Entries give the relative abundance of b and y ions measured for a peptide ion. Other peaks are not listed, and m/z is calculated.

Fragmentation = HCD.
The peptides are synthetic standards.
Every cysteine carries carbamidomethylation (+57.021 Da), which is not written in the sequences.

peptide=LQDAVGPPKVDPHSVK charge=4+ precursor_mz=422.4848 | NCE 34
147.113 26 y1
235.640 17 y4²⁺
242.150 20 b2
246.181 8 y2
284.166 100 y5²⁺
333.213 31 y3
357.177 16 b3
387.552 2 y11³⁺
428.214 5 b4
455.261 2 y8²⁺
470.272 40 y4
503.788 14 y9²⁺
552.314 25 y10²⁺
567.325 78 y5
580.825 31 y11²⁺
630.359 6 y12²⁺
665.878 1 y13²⁺
682.352 9 y6
781.420 15 y7
909.515 8 y8
1006.568 34 y9

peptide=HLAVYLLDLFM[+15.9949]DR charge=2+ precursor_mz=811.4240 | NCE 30
175.119 11 y1
251.150 100 b2
290.146 2 y2
322.187 28 b3
421.256 27 b4
437.181 2 y3
584.319 11 b5
697.334 12 y5
697.403 5 b6
810.487 4 b7
812.361 12 y6
925.445 16 y7
1038.529 15 y8
1185.667 1 b10
1201.592 28 y9
1300.661 15 y10
1371.698 46 y11
1484.782 9 y12

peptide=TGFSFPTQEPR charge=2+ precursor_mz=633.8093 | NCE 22
159.076 5 b2
175.119 4 y1
272.172 11 y2
306.145 16 b3
364.190 2 y6²⁺
393.177 13 b4
401.214 5 y3
437.725 4 y7²⁺
540.245 15 b5
554.775 11 y9²⁺
583.285 3 y10²⁺
630.321 6 y5
727.373 100 y6
874.442 14 y7
961.474 21 y8
995.447 3 b9

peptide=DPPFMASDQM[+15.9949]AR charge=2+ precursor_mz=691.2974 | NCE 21
175.119 4 y1
213.087 30 b2
246.156 3 y2
310.140 12 b3
393.191 3 y3
457.208 20 b4
521.250 8 y4
585.258 100 y10²⁺
588.249 28 b5
633.784 51 y11²⁺
636.277 11 y5
659.286 39 b6
723.309 39 y6
746.318 6 b7
794.346 47 y7
861.345 4 b8
925.387 32 y8
989.403 3 b9
1072.455 15 y9
1169.508 58 y10
1207.476 1 b11

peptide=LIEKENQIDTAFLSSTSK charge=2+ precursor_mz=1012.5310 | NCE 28
147.113 11 y1
227.175 37 b2
234.145 24 y2
335.193 19 y3
356.218 23 b3
422.225 36 y4
484.313 14 b4
509.257 72 y5
592.812 4 b10²⁺
613.356 56 b5
622.341 52 y6
628.330 6 b11²⁺
701.864 6 b12²⁺
727.398 24 b6
758.406 4 b13²⁺
769.409 46 y7
801.922 3 b14²⁺
834.926 92 y15²⁺
840.446 27 y8
855.457 26 b7
899.447 100 y16²⁺
941.494 57 y9
955.989 15 y17²⁺
968.541 27 b8
1056.521 94 y10
1083.568 31 b9
1169.605 75 y11
1184.616 8 b10
1255.653 16 b11
1297.663 27 y12
1402.721 15 b12
1411.706 71 y13
1515.805 12 b13
1540.749 64 y14
1602.837 5 b14
1668.844 10 y15
1797.886 9 y16

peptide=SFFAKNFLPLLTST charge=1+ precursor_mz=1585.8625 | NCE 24
382.176 2 b3
453.213 4 b4
581.308 4 b5
631.366 13 y6
695.351 7 b6
744.450 6 y7
842.420 17 b7
891.519 1 y8
955.504 100 b8
1005.562 6 y9
1052.556 3 b9
1133.656 4 y10
1165.641 14 b10
1204.694 2 y11
1278.724 39 b11
1351.762 3 y12
1379.772 21 b12
1466.804 12 b13

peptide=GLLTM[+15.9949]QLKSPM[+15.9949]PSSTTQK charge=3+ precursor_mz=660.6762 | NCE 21
147.113 2 y1
171.113 14 b2
284.197 19 b3
374.695 17 y7²⁺
385.245 14 b4
448.213 2 y8²⁺
451.262 2 b8²⁺
477.267 2 y4
494.778 6 b9²⁺
496.740 70 y9²⁺
532.280 8 b5
540.255 22 y10²⁺
543.305 3 b10²⁺
564.299 3 y5
604.303 100 y11²⁺
616.823 42 b11²⁺
651.331 6 y6
660.339 56 b6
724.874 27 y13²⁺
748.384 75 y7
773.423 17 b7
798.392 46 y14²⁺
848.916 77 y15²⁺
895.419 4 y8
901.518 7 b8
905.458 27 y16²⁺
988.550 27 b9
992.472 8 y9
1079.504 3 y10
1232.638 4 b11

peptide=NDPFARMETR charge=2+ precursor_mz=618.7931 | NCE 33
175.119 6 y1
230.077 1 b2
276.167 18 y2
382.198 1 y6²⁺
405.209 1 y3
455.732 1 y7²⁺
504.258 100 y8²⁺
536.250 1 y4
561.772 1 y9²⁺
701.337 1 b6
910.456 1 y7
961.420 5 b8

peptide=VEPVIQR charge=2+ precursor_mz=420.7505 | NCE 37
175.119 41 y1
229.118 18 b2
303.178 20 y2
306.695 13 y5²⁺
416.262 84 y3
515.330 65 y4
612.383 100 y5
741.425 2 y6

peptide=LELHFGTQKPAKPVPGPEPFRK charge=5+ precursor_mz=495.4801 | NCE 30
147.113 12 y1
243.134 24 b2
274.171 31 y4²⁺
309.840 8 y8³⁺
375.213 4 y10³⁺
387.219 28 y6²⁺
415.730 9 y7²⁺
450.282 10 y3
464.256 100 y8²⁺
473.942 9 y13³⁺
516.296 12 b14³⁺
547.335 97 y4
559.326 6 y15³⁺
562.317 7 y10²⁺
567.654 22 b16³⁺
661.039 12 y18³⁺
675.880 11 b12²⁺
676.378 19 y5
710.409 15 y13²⁺
774.456 20 y14²⁺
830.452 17 y7
926.473 9 b8
927.505 15 y8

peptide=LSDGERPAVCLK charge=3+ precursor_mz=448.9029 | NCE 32
147.113 15 y1
201.123 10 b2
260.197 7 y2
378.188 1 b7²⁺
420.228 8 y3
422.247 3 y7²⁺
515.279 36 y9²⁺
572.793 39 y10²⁺
616.309 100 y11²⁺
687.386 6 y6
1085.504 4 b10

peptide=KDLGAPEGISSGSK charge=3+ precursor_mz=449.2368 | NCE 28
147.113 3 y1
189.603 1 y4²⁺
233.119 2 y5²⁺
234.145 4 y2
243.140 1 b5²⁺
244.129 7 b2
289.661 2 y6²⁺
291.166 9 y3
291.666 5 b6²⁺
318.172 1 y7²⁺
356.187 3 b7²⁺
357.213 2 b3
378.198 14 y4
384.698 2 b8²⁺
414.235 5 b4
431.219 41 y9²⁺
441.240 1 b9²⁺
465.230 78 y5
466.738 1 y10²⁺
484.756 1 b10²⁺
485.272 100 b5
578.314 11 y6
582.325 4 b6
600.299 1 b13²⁺
635.336 65 y7
711.367 7 b7
764.378 17 y8
768.389 30 b8
861.431 3 y9
881.473 2 b9